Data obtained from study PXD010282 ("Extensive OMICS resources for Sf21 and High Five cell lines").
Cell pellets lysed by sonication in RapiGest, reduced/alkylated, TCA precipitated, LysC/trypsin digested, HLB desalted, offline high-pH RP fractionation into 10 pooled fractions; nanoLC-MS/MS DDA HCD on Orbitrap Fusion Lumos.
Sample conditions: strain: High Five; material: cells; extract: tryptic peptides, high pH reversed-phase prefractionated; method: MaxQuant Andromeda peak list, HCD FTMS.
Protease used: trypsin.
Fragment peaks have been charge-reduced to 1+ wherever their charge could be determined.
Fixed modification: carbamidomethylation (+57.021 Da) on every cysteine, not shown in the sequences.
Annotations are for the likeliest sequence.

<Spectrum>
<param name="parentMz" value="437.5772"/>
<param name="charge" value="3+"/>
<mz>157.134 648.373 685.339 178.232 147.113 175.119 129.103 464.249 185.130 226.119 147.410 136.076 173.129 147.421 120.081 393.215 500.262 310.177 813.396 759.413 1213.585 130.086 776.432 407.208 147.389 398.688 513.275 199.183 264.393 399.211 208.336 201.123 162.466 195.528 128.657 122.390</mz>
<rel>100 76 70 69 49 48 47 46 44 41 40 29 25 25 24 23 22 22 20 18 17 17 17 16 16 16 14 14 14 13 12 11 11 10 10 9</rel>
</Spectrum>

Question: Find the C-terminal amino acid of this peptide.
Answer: It is arginine (R).

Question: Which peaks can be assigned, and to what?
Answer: 157.134 [a2], 685.339 [y6], 175.119 [y1], 185.130 [b2], 500.262 [y4], 813.396 [y7], 407.208 [y7(2+)], 398.688 [y7-NH3(2+)], 399.211 [y3]

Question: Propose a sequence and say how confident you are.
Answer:
1. ALLSLQNATSHR | firm, 99%

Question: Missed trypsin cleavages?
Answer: Missed cleavages: none.